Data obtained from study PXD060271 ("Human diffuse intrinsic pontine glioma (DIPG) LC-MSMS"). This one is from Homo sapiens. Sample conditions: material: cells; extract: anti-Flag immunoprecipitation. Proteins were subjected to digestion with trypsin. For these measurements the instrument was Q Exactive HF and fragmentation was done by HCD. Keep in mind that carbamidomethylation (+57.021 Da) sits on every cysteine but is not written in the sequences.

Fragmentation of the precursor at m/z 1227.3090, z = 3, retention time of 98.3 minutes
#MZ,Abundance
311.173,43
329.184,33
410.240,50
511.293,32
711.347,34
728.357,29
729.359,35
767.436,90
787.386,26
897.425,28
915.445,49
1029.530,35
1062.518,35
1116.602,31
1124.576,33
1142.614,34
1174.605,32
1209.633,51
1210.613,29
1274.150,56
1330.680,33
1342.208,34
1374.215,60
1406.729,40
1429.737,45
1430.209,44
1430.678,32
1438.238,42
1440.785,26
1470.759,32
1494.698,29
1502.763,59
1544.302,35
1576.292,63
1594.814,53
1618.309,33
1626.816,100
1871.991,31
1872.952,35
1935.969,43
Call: GIGTVTFEQSIEAVQAISM[Oxidation]FNGQLLFDRPMHVK, probability 90%
Modified residues: oxidation on M19; Molecular formula: C164H259N43O49S2; Monoisotopic mass: 3678.8538 Da; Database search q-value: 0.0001; Protein: Heterogeneous nuclear ribonucleoprotein M (HNRNPM, P52272); Location: 245-277; Order taken from the database: G1-T4, A13-V14, Q15-I17, S18-N21, G22-L24, F26-D27, R28-K33
Ions assigned:
311.173 → b4-H2O
329.184 → b4
410.240 → b5-H2O
511.293 → b6-H2O
767.436 → y6
1029.530 → y8
1124.576 → y19++
1142.614 → y9
1209.633 → y21++
1274.150 → y22++
1330.680 → y23++
1342.208 → y24-CH4SO++
1374.215 → y24++
1429.737 → y25-NH3++
1438.238 → y25++
1440.785 → y12
1470.759 → y26-CH4SO++
1502.763 → y26++
1544.302 → y27-CH4SO++
1576.292 → y27++
1594.814 → y28-CH4SO++
1618.309 → y28-NH3++
1626.816 → y28++
1935.969 → y16